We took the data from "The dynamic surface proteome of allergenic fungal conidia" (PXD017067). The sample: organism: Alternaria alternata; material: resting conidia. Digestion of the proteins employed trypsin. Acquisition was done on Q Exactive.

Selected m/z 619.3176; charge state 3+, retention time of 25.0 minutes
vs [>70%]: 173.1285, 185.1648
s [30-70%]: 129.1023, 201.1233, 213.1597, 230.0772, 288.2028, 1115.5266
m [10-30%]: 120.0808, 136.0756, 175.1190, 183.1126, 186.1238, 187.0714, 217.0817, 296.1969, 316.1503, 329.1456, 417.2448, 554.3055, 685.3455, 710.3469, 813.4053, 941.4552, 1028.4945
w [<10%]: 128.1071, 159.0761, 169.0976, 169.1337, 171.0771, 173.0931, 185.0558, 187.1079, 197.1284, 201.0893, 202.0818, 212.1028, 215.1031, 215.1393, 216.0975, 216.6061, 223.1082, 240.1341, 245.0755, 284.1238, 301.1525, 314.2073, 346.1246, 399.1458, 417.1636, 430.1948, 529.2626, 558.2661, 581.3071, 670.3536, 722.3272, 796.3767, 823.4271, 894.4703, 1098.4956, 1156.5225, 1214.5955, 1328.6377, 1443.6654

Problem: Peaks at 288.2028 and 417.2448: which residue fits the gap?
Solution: The spacing comes out at 129.0420. That corresponds to glutamate (E), residue mass 129.0426.

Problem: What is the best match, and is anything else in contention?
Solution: IVTVDNVSSQQMHEIR
ID confidence: confident

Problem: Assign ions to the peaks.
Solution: 175.1190 = y1; 288.2028 = y2; 417.2448 = y3; 554.3055 = y4; 685.3455 = y5; 813.4053 = y6; 941.4552 = y7; 1028.4945 = y8; 1115.5266 = y9; 558.2661 = y9^2; 1214.5955 = y10; 1328.6377 = y11; 1443.6654 = y12; 213.1597 = b2; 314.2073 = b3; 796.3767 = y6-17; 1098.4956 = y9-17; 296.1969 = b3-18; 185.1648 = a2; 169.0976 = internal-VS-18; 173.1285 = internal-VT-28; 183.1126 = internal-VT-18; 187.1079 = internal-VS; 201.1233 = internal-VT; 202.0818 = internal-DN-28; 215.1031 = internal-VD; 216.0975 = internal-SQ; 230.0772 = internal-DN; 301.1525 = internal-NVS; 316.1503 = internal-TVD; 329.1456 = internal-VDN; 430.1948 = internal-TVDN

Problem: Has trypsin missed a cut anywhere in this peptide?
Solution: No missed cleavages.

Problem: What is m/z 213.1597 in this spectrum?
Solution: Ion b2 is the peak at m/z 213.1597: the first 2 residues (IV), charge 1+.